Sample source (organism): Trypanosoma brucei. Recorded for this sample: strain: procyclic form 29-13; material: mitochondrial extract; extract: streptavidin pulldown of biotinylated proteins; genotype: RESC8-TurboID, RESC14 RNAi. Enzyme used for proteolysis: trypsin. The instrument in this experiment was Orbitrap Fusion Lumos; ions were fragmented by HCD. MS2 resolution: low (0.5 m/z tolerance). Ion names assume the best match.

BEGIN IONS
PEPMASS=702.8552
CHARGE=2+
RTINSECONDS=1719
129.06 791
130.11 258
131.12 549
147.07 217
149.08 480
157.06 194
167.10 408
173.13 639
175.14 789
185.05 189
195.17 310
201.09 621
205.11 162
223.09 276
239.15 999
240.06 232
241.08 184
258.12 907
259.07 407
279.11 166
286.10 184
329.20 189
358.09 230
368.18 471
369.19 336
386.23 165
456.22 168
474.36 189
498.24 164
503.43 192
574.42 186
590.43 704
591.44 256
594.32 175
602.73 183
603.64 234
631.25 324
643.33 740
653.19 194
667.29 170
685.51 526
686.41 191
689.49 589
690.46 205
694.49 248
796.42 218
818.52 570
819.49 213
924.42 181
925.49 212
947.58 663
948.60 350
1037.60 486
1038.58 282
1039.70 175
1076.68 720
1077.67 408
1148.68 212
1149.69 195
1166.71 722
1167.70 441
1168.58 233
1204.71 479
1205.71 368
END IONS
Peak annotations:
175.14: y1
503.43: y4
590.43: y5
689.49: y6
818.52: y7
947.58: y8
474.36: y8++
1076.68: y9
574.42: y10++
1204.71: y11
667.29: y12++
201.09: b2
258.12: b3
329.20: b4
173.13: a2
591.44: y5 13C
690.46: y6 13C
819.49: y7 13C
948.60: y8 13C
1077.67: y9 13C
1205.71: y11 13C
Top hit: AEGAEEEVSSLKR 0.99
Calculated monoisotopic mass: 1403.6892 Da
Precursor error: +4.7 ppm
Cleavages seen: 10 of 12
Observed mass: 1403.696 Da